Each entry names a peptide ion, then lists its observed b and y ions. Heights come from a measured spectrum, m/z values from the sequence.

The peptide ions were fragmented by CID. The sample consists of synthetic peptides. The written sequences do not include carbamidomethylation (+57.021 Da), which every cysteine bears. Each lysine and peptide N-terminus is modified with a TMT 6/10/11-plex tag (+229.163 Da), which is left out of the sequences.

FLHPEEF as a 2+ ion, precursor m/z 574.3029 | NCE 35
BEGIN PEAKS
295.129, 40 y2
362.721, 20 b4(2+)
377.239, 20 b1
427.242, 660 b5(2+)
490.323, 110 b2
491.763, 750 b6(2+)
521.224, 630 y4
627.382, 1000 b3
658.283, 20 y5
853.477, 60 b5
END PEAKS

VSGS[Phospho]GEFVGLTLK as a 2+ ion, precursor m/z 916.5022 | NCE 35
BEGIN PEAKS
329.239, 210 b1
376.276, 390 y1
416.271, 130 b2
473.292, 110 b3
489.360, 270 y2
590.407, 380 y3
640.290, 40 b4
703.492, 170 y4
752.387, 20 y12(2+)
760.513, 970 y5
826.355, 250 b6
859.581, 380 y6
973.423, 180 b7
1006.650, 540 y7
1072.491, 350 b8
1129.513, 70 b9
1135.692, 70 y8
1192.714, 1000 y9
1242.597, 160 b10
1343.645, 20 b11
1359.712, 90 y10
1416.734, 10 y11
1456.729, 40 b12
1503.766, 90 y12
END PEAKS

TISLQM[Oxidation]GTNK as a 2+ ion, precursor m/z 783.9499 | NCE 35
BEGIN PEAKS
376.276, 1000 y1
444.302, 1000 b2
531.334, 500 b3
644.418, 1000 b4
648.388, 1000 y4
772.477, 1000 b5
923.482, 500 y6
1123.598, 1000 y8
1191.624, 500 b9
END PEAKS

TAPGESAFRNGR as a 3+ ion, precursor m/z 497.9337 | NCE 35
BEGIN PEAKS
175.119, 65 y1
331.218, 65 b1
346.183, 97 y3
360.699, 32 y6(2+)
402.255, 323 b2
404.215, 1000 y7(2+)
468.736, 97 y8(2+)
545.773, 258 y10(2+)
556.329, 194 b4
573.809, 97 b9(2+)
581.292, 226 y11(2+)
630.830, 65 b10(2+)
649.353, 65 y5
659.341, 290 b11(2+)
685.372, 516 b5
772.404, 65 b6
843.441, 65 b7
END PEAKS

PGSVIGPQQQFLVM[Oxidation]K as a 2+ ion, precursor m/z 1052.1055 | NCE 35
BEGIN PEAKS
376.276, 143 y1
471.276, 428 b3
523.311, 143 y2
570.345, 857 b4
683.429, 1000 b5
740.450, 571 b6
1010.591, 143 y6
1221.679, 143 b10
1363.760, 286 y9
1368.747, 143 b11
1420.782, 857 y10
1481.831, 286 b12
1533.866, 286 y11
1580.900, 428 b13
END PEAKS

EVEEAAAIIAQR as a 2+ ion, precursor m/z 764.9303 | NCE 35
BEGIN PEAKS
303.178, 40 y2
359.213, 540 b1
374.215, 120 y3
458.281, 270 b2
471.772, 260 y9(2+)
487.299, 200 y4
536.293, 30 y10(2+)
587.324, 570 b3
600.383, 170 y5
671.420, 310 y6
716.366, 760 b4
742.457, 1000 y7
787.404, 480 b5
813.494, 480 y8
858.441, 460 b6
929.478, 860 b7
942.537, 540 y9
1042.562, 750 b8
1071.579, 560 y10
1155.646, 350 b9
1170.648, 580 y11
1226.683, 190 b10
1354.742, 220 b11
END PEAKS

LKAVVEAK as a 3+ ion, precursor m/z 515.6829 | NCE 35
BEGIN PEAKS
188.642, 20 y1(2+)
338.216, 10 y4(2+)
343.254, 60 b1
350.760, 130 b2(2+)
376.276, 200 y1
386.278, 410 b3(2+)
387.750, 10 y5(2+)
423.268, 10 y6(2+)
435.812, 1000 b4(2+)
447.313, 280 y2
485.347, 480 b5(2+)
549.868, 410 b6(2+)
576.355, 320 y3
585.387, 120 b7(2+)
601.897, 250 y7(2+)
675.424, 450 y4
700.512, 30 b2
771.549, 20 b3
774.492, 120 y5
845.529, 70 y6
870.618, 30 b4
969.686, 20 b5
1098.729, 30 b6
1169.766, 10 b7
END PEAKS

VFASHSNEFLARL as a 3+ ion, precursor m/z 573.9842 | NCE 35
BEGIN PEAKS
288.203, 34 y2
329.239, 69 b1
359.240, 172 y3
386.221, 414 b5(2+)
429.737, 483 b6(2+)
472.324, 310 y4
475.259, 17 y8(2+)
476.307, 69 b2
486.759, 379 b7(2+)
543.788, 396 y9(2+)
547.344, 276 b3
551.280, 1000 b8(2+)
619.393, 604 y5
624.814, 448 b9(2+)
634.376, 758 b4
681.356, 207 b10(2+)
696.357, 69 y12(2+)
716.875, 103 b11(2+)
748.435, 293 y6
771.435, 121 b5
858.467, 34 b6
862.478, 448 y7
949.510, 569 y8
972.510, 17 b7
END PEAKS

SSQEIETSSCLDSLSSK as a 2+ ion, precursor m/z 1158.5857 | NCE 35
BEGIN PEAKS
376.276, 50 y1
404.234, 20 b2
463.308, 170 y2
532.293, 130 b3
550.340, 210 y3
656.834, 10 y10(2+)
661.335, 480 b4
663.424, 40 y4
750.456, 780 y5
774.419, 320 b5
828.422, 10 y13(2+)
865.483, 220 y6
892.943, 10 y14(2+)
903.462, 460 b6
978.567, 90 y7
1004.510, 290 b7
1091.542, 100 b8
1138.598, 130 y8
1178.574, 40 b9
1225.630, 310 y9
1312.662, 330 y10
1338.604, 80 b10
1413.709, 480 y11
1451.689, 90 b11
1542.752, 290 y12
1566.715, 1000 b12
1653.748, 80 b13
1655.836, 200 y13
1766.832, 100 b14
1784.879, 80 y14
1853.864, 30 b15
1912.937, 30 y15
1940.896, 50 b16
END PEAKS

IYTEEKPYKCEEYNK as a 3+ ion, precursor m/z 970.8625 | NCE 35
BEGIN PEAKS
343.254, 123 b1
376.276, 74 y1
490.319, 74 y2
506.318, 111 b2
607.365, 74 b3
611.858, 185 b6(2+)
653.382, 185 y3
660.384, 25 b7(2+)
714.881, 86 y7(2+)
736.408, 185 b4
741.916, 62 b8(2+)
782.425, 185 y4
796.413, 37 y8(2+)
844.940, 667 y9(2+)
865.450, 284 b5
911.467, 99 y5
920.545, 370 b9(2+)
1000.560, 49 b10(2+)
1023.568, 642 y10(2+)
1065.081, 358 b11(2+)
1071.498, 198 y6
1088.090, 210 y11(2+)
1129.603, 383 b12(2+)
1152.611, 161 y12(2+)
1203.135, 358 y13(2+)
1211.134, 185 b13(2+)
1222.708, 296 b6
1268.156, 407 b14(2+)
1284.667, 1000 y14(2+)
1428.756, 49 y7
1482.824, 37 b8
1591.819, 25 y8
1688.872, 210 y9
END PEAKS

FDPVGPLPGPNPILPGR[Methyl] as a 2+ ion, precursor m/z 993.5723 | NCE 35
BEGIN PEAKS
343.209, 50 y3
377.239, 50 b1
456.293, 20 y4
492.266, 680 b2
516.303, 20 y10(2+)
589.318, 30 b3
649.883, 10 y13(2+)
666.430, 70 y6
688.387, 130 b4
745.408, 100 b5
747.943, 40 y15(2+)
805.457, 20 y16(2+)
842.461, 20 b6
877.525, 50 y8
934.547, 30 y9
955.545, 330 b7
1031.600, 450 y10
1109.619, 40 b9
1144.684, 20 y11
1241.736, 190 y12
1298.758, 320 y13
1320.715, 80 b11
1397.826, 30 y14
1494.879, 1000 y15
1530.852, 50 b13
1609.906, 60 y16
1643.936, 150 b14
1798.010, 10 b16
END PEAKS

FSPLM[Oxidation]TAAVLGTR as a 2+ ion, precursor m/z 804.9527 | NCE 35
BEGIN PEAKS
333.188, 80 y3
377.239, 730 b1
394.735, 40 y8(2+)
446.272, 210 y4
464.271, 1000 b2
524.795, 20 y10(2+)
545.341, 90 y5
561.323, 20 b3
616.378, 160 y6
674.407, 210 b4
687.415, 240 y7
788.462, 250 y8
821.443, 60 b5
922.491, 60 b6
935.498, 60 y9
993.528, 100 b7
1048.582, 30 y10
1064.565, 170 b8
1145.635, 740 y11
1163.633, 230 b9
1232.667, 620 y12
1276.717, 140 b10
1333.739, 30 b11
1434.786, 110 b12
END PEAKS